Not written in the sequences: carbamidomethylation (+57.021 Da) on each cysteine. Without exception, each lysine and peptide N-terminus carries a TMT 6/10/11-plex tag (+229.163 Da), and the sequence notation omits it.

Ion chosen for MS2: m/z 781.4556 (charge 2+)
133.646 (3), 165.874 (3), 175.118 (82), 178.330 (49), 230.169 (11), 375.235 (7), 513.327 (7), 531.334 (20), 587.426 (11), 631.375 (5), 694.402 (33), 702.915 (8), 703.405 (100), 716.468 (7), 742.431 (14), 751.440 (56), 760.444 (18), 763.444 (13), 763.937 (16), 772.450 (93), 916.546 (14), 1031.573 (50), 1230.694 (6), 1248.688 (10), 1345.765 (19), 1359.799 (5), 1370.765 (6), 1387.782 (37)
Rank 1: KEAEDSLRR
How sure: very likely, 95%
Runners-up: none
Precursor error: -1.5 ppm; Intensity explained: 54%; Bond coverage: 5 of 8; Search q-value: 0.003; Protein: Asparagine--tRNA ligase, cytoplasmic (NARS1, O43776); Residues: 83-91; Observed mass: 1560.897 Da; Stretches of unproven order: A3-E4, S6-R8
Matched peaks: 772.45 -> p-H2O++, 175.12 -> y1, 1031.57 -> b5, 1387.78 -> b8, 694.40 -> b8++, 531.33 -> y4, 916.55 -> b4, 230.17 -> whole tag, 587.43 -> b1, 716.47 -> b2, 513.33 -> y4-H2O, 1370.77 -> b8-NH3, 1359.80 -> a8

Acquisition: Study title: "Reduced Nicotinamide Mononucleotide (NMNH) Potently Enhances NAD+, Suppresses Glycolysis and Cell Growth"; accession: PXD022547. This one is from Homo sapiens. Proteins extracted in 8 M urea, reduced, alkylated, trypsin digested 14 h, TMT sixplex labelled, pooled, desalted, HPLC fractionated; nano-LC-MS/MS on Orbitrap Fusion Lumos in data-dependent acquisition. Sample details: material: cultured cells. The peptides come from proteins digested with trypsin. Data were collected with HCD fragmentation on Orbitrap Fusion Lumos.